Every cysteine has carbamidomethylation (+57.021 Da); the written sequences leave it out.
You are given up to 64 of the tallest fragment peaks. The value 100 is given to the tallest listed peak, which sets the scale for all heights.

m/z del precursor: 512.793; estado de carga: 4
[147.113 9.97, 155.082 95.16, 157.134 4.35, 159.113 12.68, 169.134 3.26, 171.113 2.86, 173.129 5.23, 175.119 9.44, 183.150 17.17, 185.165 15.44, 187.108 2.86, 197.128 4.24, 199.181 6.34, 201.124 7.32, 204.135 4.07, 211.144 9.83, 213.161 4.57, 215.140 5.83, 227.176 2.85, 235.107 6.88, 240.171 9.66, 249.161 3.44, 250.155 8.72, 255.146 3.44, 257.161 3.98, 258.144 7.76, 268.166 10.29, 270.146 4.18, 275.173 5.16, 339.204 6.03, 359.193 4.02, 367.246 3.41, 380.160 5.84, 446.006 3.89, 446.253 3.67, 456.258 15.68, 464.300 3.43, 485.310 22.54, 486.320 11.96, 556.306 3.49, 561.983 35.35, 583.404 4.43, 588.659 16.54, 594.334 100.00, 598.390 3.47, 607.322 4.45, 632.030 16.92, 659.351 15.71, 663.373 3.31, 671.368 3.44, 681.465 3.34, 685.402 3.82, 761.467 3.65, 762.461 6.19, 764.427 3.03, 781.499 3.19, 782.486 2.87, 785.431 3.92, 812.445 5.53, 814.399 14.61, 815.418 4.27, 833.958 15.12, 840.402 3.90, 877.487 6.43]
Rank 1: GPLPPLRPLSSTGYRPSPR, probability 0.90
PTMs: none
Theoretical neutral mass: 2047.1327 Da
Explained intensity: 61%
Cleavages seen: 6 of 18
Protein: Protein virilizer homolog (VIRMA, Q69YN4)
Location: 1750-1768
Taxon: Homo sapiens
Stretches of unproven order: G1-P2, P5-R7, P8-R15, P16-P18
Fragment annotation: 155.082: b2, 173.129: LS-28 internal, 175.119: y1, 183.150: PL-28 internal, 201.124: LS internal, 211.144: PL internal, 240.171: a3, 250.155: b3-18, 255.146: y2-17, 268.166: b3, 367.246: PLR internal, 446.006: y16^4+, 446.253: y16^4+ isotope, 456.258: y4, 464.300: PPLR internal, 561.983: y15^3+, 594.334: y16^3+, 632.030: y17^3+, 659.351: y12^2+, 785.431: y14-17^2+, 815.418: y7-17, 833.958: y15-17^2+

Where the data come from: The sample material stems from Homo sapiens. Conditions of this sample: material: cell line; strain: HEYA8. The proteins had been digested by trypsin. The technique used to fragment the peptides was HCD.